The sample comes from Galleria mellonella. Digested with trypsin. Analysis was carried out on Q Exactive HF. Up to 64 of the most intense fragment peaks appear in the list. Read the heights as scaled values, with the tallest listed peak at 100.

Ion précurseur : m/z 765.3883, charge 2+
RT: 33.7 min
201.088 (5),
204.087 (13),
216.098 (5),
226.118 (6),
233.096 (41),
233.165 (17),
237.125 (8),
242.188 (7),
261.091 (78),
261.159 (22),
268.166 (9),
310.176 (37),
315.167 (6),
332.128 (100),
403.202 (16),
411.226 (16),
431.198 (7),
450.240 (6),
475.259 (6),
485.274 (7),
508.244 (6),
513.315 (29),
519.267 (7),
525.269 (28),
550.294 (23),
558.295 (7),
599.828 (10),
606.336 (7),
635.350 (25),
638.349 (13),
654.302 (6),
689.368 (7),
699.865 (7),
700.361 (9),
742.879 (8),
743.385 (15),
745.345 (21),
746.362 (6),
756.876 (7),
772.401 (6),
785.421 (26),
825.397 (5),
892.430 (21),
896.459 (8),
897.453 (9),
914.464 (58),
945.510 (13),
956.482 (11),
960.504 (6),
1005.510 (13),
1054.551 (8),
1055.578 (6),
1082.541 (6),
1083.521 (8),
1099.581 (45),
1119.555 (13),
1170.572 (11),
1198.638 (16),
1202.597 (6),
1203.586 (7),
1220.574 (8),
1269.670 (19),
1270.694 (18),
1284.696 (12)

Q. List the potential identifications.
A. MEAVK[+57.0215]EFINTYK
Assignment confidence: 0.90
Also possible: none

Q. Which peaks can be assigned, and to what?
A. internal EA 201.088; internal NT 216.098; a_2 233.096; internal FI-CO 233.165; b_2 261.091; internal FI 261.159; y_2 310.176; internal K[+57.0215]E 315.167; b_3 332.128; a_4 403.202; y_3 411.226; b_4 431.198; internal EAVK[+57.0215] 485.274; y_4-NH3 508.244; y_4 525.269; y_8++ 550.294; y_9++ 599.828; y_10++ 635.350; y_5 638.349; y_11++ 699.865; y_11++ isotope 700.361; precursor-NH3++ 756.876; y_6 785.421; b_7 892.430; y_7-H2O 896.459; y_7 914.464; b_8 1005.510; y_8-NH3 1082.541; y_8 1099.581; b_9 1119.555; y_9 1198.638; b_10-H2O 1202.597; b_10-NH3 1203.586; y_10 1269.670